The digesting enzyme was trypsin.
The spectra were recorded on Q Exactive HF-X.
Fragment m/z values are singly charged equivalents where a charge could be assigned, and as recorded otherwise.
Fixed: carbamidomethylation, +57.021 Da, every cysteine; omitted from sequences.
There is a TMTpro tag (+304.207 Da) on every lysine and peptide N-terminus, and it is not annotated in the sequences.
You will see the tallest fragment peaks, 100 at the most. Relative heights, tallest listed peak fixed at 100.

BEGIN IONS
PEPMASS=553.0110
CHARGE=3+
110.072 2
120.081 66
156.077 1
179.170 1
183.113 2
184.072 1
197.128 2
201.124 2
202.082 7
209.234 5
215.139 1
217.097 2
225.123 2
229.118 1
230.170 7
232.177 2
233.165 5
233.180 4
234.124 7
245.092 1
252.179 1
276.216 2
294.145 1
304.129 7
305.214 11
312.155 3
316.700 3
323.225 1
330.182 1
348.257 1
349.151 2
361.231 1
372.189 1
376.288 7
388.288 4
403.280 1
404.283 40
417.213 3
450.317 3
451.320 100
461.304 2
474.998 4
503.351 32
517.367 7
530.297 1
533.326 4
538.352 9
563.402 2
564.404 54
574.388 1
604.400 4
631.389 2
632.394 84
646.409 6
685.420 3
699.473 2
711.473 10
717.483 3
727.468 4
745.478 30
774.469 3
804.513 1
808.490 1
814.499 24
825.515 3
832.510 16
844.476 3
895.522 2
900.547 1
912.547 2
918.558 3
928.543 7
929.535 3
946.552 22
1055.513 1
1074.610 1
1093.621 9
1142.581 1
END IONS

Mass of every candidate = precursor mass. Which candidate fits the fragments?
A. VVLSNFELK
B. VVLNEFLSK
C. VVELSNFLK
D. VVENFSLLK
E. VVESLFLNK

C, which is VVELSNFLK.

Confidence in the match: 99%
Interpreted peaks: imm(F) = 120.08, internal-LS-H2O = 183.11, internal-SN-H2O = 184.07, internal-LS = 201.12, internal-SN = 202.08, internal-VE = 229.12, intact tag = 305.21, internal-SNF = 349.15, a1 = 376.29, b1 = 404.28, y1 = 451.32, b2 = 503.35, y2 = 564.40, a3 = 604.40, b3 = 632.39, y3 = 711.47, a4 = 717.48, b4-H2O = 727.47, b4 = 745.48, a5 = 804.51, y4-NH3 = 808.49, b5-H2O = 814.50, y4 = 825.52, b5 = 832.51, y5-NH3 = 895.52, y5 = 912.55, a6 = 918.56, b6-H2O = 928.54, b6-NH3 = 929.54, b6 = 946.55, b7 = 1093.62